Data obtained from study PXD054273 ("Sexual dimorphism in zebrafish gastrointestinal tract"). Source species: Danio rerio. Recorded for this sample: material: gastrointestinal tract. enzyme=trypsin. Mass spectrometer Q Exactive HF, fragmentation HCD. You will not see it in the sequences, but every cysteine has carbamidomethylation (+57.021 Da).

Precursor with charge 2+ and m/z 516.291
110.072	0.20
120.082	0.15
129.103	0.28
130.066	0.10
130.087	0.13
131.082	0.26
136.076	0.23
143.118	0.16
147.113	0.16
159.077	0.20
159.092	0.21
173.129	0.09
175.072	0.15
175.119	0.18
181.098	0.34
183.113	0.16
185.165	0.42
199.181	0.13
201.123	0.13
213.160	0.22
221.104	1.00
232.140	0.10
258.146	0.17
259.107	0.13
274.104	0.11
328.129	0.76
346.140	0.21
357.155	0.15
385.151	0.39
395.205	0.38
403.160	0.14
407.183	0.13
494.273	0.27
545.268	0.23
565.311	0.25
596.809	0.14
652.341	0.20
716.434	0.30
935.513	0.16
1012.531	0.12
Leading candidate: DSLSQILQK, fairly high, 90%
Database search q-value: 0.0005 | Neutral mass: 1030.567 Da
Assigned peaks:
y1-H2O: 129.103
y1-NH3: 130.087
y1: 147.113
a2: 175.072
y2-NH3: 258.146
y6: 716.434